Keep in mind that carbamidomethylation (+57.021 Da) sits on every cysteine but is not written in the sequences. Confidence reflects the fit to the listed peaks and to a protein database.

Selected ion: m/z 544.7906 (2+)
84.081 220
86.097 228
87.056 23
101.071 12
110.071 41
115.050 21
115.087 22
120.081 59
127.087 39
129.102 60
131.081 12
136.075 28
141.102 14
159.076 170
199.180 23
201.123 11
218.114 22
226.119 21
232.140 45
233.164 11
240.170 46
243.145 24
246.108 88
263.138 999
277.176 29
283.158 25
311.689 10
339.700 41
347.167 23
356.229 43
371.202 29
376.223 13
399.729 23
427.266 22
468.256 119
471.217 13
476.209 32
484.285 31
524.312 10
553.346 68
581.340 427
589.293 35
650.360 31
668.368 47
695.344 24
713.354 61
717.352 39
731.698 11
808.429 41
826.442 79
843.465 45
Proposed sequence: TGSPGAK[GG]IPF
Reliability: firm
Chemical formula: C49H77N13O15
Calculated monoisotopic mass: 1087.5662 Da
Precursor error: +0.4 ppm
Cleavages seen: 5 of 9
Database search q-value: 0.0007
Organism: Mus musculus
Observed mass: 1087.567 Da
Termini: one end was not made by the enzyme
Residues the ladder does not order: T1-G2, P4-A6, P9-F10
What each peak is: 86.097: L/I immonium; 120.081: F immonium; 131.081: a2+; 159.076: b2+; 218.114: a3+; 226.119: int. PGA; 246.108: b3+; 263.138: y2+; 356.229: int. K[GG]I; 371.202: int. GAK[GG]; 376.223: y3+; 427.266: int. AK[GG]I; 468.256: int. PGAK[GG]; 471.217: b6+; 484.285: int. GAK[GG]I; 581.340: int. PGAK[GG]I; 695.344: b7-H2O+; 713.354: b7+; 808.429: b8-H2O+; 826.442: b8+; 843.465: y7+

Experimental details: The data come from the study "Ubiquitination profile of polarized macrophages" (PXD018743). The origin of the sample is Mus musculus. Sample conditions: material: macrophages; treatment: lipopolysaccharide; extract: K-ε-GG ubiquitin remnant peptide enrichment. The peptides come from proteins digested with trypsin. Fragmentation was carried out by HCD, with Q Exactive as the instrument.